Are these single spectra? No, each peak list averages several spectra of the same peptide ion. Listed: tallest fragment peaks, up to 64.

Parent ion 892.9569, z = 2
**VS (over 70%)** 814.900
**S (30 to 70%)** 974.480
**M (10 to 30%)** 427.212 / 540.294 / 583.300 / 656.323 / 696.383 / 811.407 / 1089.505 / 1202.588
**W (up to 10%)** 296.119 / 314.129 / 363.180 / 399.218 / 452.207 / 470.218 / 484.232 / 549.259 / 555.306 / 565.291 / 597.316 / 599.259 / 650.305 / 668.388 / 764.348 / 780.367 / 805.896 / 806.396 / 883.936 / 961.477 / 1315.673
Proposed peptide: GVPSEILDPINTWTDK
How sure: almost certain, 99%
Modified residues: none; Chemical formula: C80H125N19O27; Explained intensity: 88%; Cleavages seen: 9 of 15
Peak identities: 296.119: internal PSE-H2O; 314.129: internal PSE; 363.180: y3+; 427.212: internal PSEI; 452.207: b5-H2O+; 470.218: b5+; 540.294: internal PSEIL; 549.259: y4+; 555.306: a6+; 565.291: b6-H2O+; 583.300: b6+; 650.305: y5+; 668.388: a7+; 696.383: b7+; 764.348: y6+; 805.896: y14-H2O++; 806.396: y14-H2O++ isotope; 811.407: b8+; 814.900: y14++; 883.936: parent-H2O++; 974.480: y8+; 1089.505: y9+; 1202.588: y10+; 1315.673: y11+

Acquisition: The sample comes from Zea mays. Fragmentation type: CID.